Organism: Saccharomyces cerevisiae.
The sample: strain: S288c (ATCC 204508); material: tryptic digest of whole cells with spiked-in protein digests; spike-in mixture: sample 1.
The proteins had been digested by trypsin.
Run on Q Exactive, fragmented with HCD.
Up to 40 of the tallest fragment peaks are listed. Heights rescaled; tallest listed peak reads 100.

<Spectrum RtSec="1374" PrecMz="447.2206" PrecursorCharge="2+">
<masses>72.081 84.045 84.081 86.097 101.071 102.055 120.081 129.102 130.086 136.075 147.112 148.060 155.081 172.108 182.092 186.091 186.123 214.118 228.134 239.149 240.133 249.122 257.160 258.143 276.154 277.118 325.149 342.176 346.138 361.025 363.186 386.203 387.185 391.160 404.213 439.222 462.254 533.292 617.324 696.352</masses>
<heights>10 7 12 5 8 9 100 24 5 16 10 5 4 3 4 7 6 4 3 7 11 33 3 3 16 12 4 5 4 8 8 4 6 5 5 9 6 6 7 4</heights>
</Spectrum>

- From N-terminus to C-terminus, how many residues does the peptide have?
  Residue count: 7.

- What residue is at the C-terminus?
  E (glutamate).

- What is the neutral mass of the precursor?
  That works out to 892.427 Da: (m/z − 1.00728) × 2.

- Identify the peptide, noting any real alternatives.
  FENVQKE (0.99)

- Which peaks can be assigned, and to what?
  - immonium V, 72.081
- immonium E-H2O, 84.045
- immonium K-NH3, 84.081
- immonium Q, 101.071
- immonium E, 102.055
- immonium F, 120.081
- y1+, 148.060
- int. NV-CO, 186.123
- int. NV, 214.118
- int. VQ, 228.134
- a2+, 249.122
- int. QK, 257.160
- y2-H2O+, 258.143
- y2+, 276.154
- b2+, 277.118
- int. NVQ, 342.176
- y3-H2O+, 386.203
- y3-NH3+, 387.185
- b3+, 391.160
- y3+, 404.213
- y5+, 617.324

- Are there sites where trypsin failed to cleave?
  1, after K6.

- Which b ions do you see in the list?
  b2 and b3.

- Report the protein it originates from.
  ATPase-stabilizing factor 15 kDa protein (STF2, P16965), residues 78 to 84.

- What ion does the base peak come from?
  The peak at m/z 120.081 is assigned to immonium F, which represents the immonium ion of phenylalanine.